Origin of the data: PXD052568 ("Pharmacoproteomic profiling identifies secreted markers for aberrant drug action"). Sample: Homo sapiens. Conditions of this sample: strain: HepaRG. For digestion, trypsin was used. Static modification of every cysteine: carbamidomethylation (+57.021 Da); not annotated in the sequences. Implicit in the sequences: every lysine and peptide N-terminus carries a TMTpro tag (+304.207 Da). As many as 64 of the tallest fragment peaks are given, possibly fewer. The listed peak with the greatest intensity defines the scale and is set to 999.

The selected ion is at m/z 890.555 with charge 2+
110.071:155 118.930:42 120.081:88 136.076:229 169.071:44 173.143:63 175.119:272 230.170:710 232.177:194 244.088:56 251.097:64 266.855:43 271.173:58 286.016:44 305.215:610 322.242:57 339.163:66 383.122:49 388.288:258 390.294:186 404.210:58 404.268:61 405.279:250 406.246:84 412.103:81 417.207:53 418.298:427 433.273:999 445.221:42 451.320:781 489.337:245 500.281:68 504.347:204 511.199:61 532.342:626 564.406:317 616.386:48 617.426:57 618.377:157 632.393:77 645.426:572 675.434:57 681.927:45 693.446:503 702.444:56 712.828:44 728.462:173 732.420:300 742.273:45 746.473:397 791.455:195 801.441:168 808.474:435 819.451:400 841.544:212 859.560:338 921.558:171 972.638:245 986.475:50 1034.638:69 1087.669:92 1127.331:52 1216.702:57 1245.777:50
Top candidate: QVITLLN[+0.9840]ELK
Conf.: very strong
Lower-ranked matches: none
PTMs: deamidation on N7; Matched intensity: 58%; Organism: Homo sapiens; Residues whose order the peaks leave open: none
Fragment ions:
y1 451.320
y2 564.406
y3 693.446
y4 808.474
y5 921.558
y6 1034.638
b1 433.273
b2 532.342
b3 645.426
b4 746.473
b5 859.560
b6 972.638
b7 1087.669
b8 1216.702
y3-H2O 675.434
y4-NH3 791.455
b4-H2O 728.462
b5-H2O 841.544
a1 405.279
a2 504.347
a3 617.426
intact tag 305.215